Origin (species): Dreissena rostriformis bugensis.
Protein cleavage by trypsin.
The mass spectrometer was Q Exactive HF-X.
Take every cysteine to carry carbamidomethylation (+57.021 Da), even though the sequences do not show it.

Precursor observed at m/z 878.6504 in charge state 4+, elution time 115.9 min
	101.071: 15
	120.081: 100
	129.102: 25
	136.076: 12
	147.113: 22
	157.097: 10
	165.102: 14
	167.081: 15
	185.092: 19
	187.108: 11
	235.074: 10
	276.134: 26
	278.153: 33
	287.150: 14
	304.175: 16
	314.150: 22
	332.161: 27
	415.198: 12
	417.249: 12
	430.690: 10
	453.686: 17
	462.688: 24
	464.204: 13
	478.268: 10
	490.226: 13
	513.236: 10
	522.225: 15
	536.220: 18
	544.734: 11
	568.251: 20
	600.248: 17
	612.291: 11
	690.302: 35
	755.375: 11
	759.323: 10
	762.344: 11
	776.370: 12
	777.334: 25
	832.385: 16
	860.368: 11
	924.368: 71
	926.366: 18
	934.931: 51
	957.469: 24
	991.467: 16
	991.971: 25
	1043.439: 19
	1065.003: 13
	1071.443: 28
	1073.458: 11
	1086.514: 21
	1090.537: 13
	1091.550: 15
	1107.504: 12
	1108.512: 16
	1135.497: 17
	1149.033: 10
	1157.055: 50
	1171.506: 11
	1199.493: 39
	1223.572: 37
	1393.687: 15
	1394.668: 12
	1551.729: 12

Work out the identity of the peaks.
- 147.113: y1 +K
- 278.153: y2 +M
- 478.268: y4 +SI
- 755.375: y6 +YN
- 957.469: y8 +TT
- 1086.514: y9 +E
- 1223.572: y10 +H
- 612.291: y10^2+
- 1393.687: y12 +GI
- 1551.729: y14 +SA
- 776.370: y14^2+
- 934.931: y17^2+ +GME
- 991.467: y18^2+ +L
- 1065.003: y19^2+ +F
- 1108.512: y20^2+ +S
- 1157.055: y21^2+ +P
- 304.175: b2 +FR
- 464.204: b3 +C
- 690.302: b5 +PE
- 777.334: b6 +S
- 924.368: b7 +M[Oxidation]
- 462.688: b7^2+
- 1071.443: b8 +F
- 536.220: b8^2+
- 1199.493: b9 +Q
- 600.248: b9^2+
- 129.102: y1-18
- 832.385: y15-17^2+
- 287.150: b2-17
- 759.323: b6-18
- 860.368: b7-64
- 453.686: b7-18^2+
- 1135.497: b9-64
- 1043.439: a8
- 1171.506: a9
- 157.097: int(PS-28)
- 167.081: int(PS-18)
- 185.092: int(PS)
- 235.074: int(SM[Oxidation])
- 276.134: int(FQ)
- 314.150: int(PSF-18)
- 332.161: int(PSF)
- 101.071: imm(Q)
- 120.081: imm(F)
- 136.076: imm(Y)
- 991.971: y18^2+ isotope

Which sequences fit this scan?
FRCPESM[Oxidation]FQPSFLGMESAGIHETTYNSIMK
Estimated confidence: 0.99
Lower-ranked matches: nothing close

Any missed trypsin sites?
Yes, 1: after R2.

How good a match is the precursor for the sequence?
Against the calculated m/z of 878.6502, the error is +0.2 ppm.

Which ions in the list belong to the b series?
b2, b3, b5, b6, b7, b8 and b9.